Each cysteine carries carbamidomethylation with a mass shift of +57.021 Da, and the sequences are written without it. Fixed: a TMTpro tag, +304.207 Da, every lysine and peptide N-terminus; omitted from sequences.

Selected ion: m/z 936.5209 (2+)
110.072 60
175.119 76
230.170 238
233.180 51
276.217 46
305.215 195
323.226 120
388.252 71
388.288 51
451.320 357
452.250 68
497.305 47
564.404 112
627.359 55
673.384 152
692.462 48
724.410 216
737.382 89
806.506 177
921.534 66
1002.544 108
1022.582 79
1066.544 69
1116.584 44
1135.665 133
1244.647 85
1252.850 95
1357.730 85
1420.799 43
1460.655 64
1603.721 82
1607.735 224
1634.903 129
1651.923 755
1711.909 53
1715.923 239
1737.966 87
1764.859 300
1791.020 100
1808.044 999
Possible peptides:
1) M(ox)LGDLTDNQLK	high, 99%
Elemental formula: C68[13C]14H140N16[15N]4O26S
Backbone bonds with an ion: 8 of 10
Organism: Python bivittatus
Order not fixed by the main ion series: L2-D4
Matched peaks:
110.072 60 none
175.119 76 none
230.170 238 none
233.180 51 none
276.217 46 none
305.215 195 whole tag
323.226 120 none
388.252 71 none
388.288 51 none
451.320 357 y(1)
452.250 68 b(1)
497.305 47 none
564.404 112 y(2)
627.359 55 none
673.384 152 b(4)-CH4SO
692.462 48 y(3)
724.410 216 none
737.382 89 b(4)
806.506 177 y(4)
921.534 66 y(5)
1002.544 108 b(7)-CH4SO
1022.582 79 y(6)
1066.544 69 b(7)
1116.584 44 b(8)-CH4SO
1135.665 133 y(7)
1244.647 85 b(9)-CH4SO
1252.850 95 none
1357.730 85 b(10)-CH4SO
1420.799 43 y(10)
1460.655 64 none
1603.721 82 none
1607.735 224 none
1634.903 129 none
1651.923 755 none
1711.909 53 none
1715.923 239 none
1737.966 87 none
1764.859 300 none
1791.020 100 none
1808.044 999 none

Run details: Biological source: Python bivittatus. Sample details: material: heart ventricle tissue; mixed: pooled feeding timepoints (TMT multiplex). Proteins were digested with trypsin. MS/MS acquired on Q Exactive HF-X. Peaks come from MaxQuant's processed lists, in which most multiply charged fragments are given as 1+.